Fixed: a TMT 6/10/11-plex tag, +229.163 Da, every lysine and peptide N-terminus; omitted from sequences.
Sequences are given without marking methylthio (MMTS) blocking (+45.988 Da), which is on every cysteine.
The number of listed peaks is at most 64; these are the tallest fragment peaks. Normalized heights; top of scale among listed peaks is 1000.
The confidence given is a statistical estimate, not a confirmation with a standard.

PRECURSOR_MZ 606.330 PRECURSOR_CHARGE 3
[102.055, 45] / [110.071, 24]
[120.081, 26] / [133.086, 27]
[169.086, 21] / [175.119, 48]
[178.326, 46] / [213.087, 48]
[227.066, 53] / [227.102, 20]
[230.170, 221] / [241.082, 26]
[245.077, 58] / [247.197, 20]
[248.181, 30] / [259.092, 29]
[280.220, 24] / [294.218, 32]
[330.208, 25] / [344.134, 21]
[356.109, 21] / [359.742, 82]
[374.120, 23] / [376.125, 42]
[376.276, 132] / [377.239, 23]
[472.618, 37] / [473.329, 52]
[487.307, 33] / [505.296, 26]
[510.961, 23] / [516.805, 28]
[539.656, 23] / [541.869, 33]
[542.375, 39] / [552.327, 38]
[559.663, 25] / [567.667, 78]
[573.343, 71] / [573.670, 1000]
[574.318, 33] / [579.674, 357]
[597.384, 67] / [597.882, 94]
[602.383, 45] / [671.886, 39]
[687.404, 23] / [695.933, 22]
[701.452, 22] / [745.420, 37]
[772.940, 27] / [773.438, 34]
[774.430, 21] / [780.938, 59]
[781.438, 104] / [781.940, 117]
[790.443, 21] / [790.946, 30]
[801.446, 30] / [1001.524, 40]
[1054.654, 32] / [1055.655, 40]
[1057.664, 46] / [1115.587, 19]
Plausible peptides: {"FQS[+79.9663]LNAEVSKR": "99%"}
Modified residues: phosphorylation on S3; Formula: C71[13C]8H132N19[15N]2O25P; Calculated monoisotopic mass: 1815.9650 Da; Explained intensity: 46%; Species: Mus musculus; Neutral mass: 1815.968 Da; Order not shown by the fragments: N5-E7, V8-K10
Ions assigned: 102.055 (E immonium) | 120.081 (F immonium) | 175.119 (y1) | 230.170 (intact tag) | 359.742 (y4 2+) | 377.239 (b1) | 505.296 (b2) | 516.805 (y7 2+) | 573.343 (y8 2+) | 573.670 (prec-H3PO4 3+) | 574.318 (b3-H3PO4) | 602.383 (y3-NH3) | 671.886 (y10-H3PO4 2+) | 687.404 (b4-H3PO4) | 701.452 (y4-NH3) | 772.940 (b10-H3PO4 2+) | 773.438 (b10-H3PO4 2+ isotope) | 801.446 (b5-H3PO4) | 1001.524 (b7-H3PO4)

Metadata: Species: Mus musculus. Conditions of this sample: strain: C57BL/6J; material: quadriceps muscle; extract: TiO2 phosphopeptide enrichment (acetyl-lysine flow-through); sex: male; mixed groups: young, aged, aged + Corylin, pooled reference. Digestion enzyme: trypsin. Instrument = Orbitrap Fusion Lumos.